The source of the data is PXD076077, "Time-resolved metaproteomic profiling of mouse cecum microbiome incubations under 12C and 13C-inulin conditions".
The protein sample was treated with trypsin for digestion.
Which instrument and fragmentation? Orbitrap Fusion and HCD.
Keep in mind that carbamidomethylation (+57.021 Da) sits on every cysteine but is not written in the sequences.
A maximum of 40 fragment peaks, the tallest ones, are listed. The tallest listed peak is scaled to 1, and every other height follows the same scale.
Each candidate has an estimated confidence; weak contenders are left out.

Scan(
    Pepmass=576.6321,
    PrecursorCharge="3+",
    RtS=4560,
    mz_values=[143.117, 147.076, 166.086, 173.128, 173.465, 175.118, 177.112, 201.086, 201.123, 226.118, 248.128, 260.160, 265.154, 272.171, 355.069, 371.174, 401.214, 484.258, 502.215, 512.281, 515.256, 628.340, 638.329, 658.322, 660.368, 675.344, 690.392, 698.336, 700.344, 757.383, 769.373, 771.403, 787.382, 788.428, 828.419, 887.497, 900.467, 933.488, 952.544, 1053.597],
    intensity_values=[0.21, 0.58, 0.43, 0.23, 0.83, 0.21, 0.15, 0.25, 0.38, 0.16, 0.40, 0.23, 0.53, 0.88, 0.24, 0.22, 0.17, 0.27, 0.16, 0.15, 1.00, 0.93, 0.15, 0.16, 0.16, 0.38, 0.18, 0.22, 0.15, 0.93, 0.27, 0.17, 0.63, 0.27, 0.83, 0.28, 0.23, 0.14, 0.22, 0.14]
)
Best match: MPCLITALGE(me)LNEPR
Confidence in the match: 0.85
Elemental formula: C74H126N20O23S2 | Error: -0.1 ppm | Cleavages seen: 9 of 14 | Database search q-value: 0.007 | Precursor neutral mass: 1726.874 Da | Order not shown by the fragments: M1-L4, I5-A7
Peak assignments: y1 175.118, internal GE(me) 201.086, y2 272.171, internal PCL 371.174, y3 401.214, internal PCLI 484.258, b4 502.215, y4 515.256, y5 628.340, b6-18 698.336, b7-18 769.373, y6 771.403, b7 787.382, y7 828.419, b8 900.467